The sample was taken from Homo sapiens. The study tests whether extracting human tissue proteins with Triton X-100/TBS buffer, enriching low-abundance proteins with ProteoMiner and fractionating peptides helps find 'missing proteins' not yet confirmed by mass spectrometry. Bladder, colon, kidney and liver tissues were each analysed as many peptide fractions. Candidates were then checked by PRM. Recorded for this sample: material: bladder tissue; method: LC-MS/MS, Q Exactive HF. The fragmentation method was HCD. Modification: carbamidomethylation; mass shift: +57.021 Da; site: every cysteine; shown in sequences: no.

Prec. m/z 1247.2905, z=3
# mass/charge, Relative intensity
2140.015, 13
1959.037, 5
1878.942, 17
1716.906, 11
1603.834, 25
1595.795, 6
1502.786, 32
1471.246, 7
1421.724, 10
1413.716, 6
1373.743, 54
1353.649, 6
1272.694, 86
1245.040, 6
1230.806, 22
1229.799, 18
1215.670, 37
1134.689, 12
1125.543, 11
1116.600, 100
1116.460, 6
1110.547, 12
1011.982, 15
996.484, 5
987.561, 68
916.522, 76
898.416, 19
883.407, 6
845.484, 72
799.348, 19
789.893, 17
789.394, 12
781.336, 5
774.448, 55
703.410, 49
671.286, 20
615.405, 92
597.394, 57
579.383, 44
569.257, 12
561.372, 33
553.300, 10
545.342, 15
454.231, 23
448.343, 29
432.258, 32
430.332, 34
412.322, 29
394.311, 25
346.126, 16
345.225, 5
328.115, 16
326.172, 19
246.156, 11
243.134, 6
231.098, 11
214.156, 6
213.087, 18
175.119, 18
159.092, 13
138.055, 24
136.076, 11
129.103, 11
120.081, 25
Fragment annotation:
- y1 +R, 175.119
- y2 +A, 246.156
- y3 +V, 345.225
- y4 +S, 432.258
- y5 +I, 545.342
- y7 +SA, 703.410
- y8 +A, 774.448
- y9 +A, 845.484
- y10 +A, 916.522
- y11 +A, 987.561
- y12 +E, 1116.600
- y13 +V, 1215.670
- y14 +G, 1272.694
- y15 +T, 1373.743
- y16 +E, 1502.786
- y17 +T, 1603.834
- y18 +L, 1716.906
- y20 +LE, 1959.037
- b2 +TE, 231.098
- b3 +D, 346.126
- b6 +PDL, 671.286
- b7 +Q, 799.348
- b8 +V, 898.416
- b18(2+), 1011.982
- b2-H2O, 213.087
- b3-H2O, 328.115
- b7-H2O, 781.336
- internal-LE, 243.134
- internal-PDL, 326.172
- internal-PDLQ, 454.231
- internal-PDLQV, 553.300
Leading candidate: TEDPDLQVSAMQHQTVLELTETGVEAAAASAISVAR as its M+1 isotope 0.90
Share of listed intensity explained: 60%; Bond coverage: 23 of 35; Protein: Plasma protease C1 inhibitor (SERPING1, P05155); Residues: 431-466; Measured neutral mass: 3738.850 Da (M+1 peak); Stretches of unproven order: T1-E2, P4-L6, S9-V16, L17-E18, S30-A31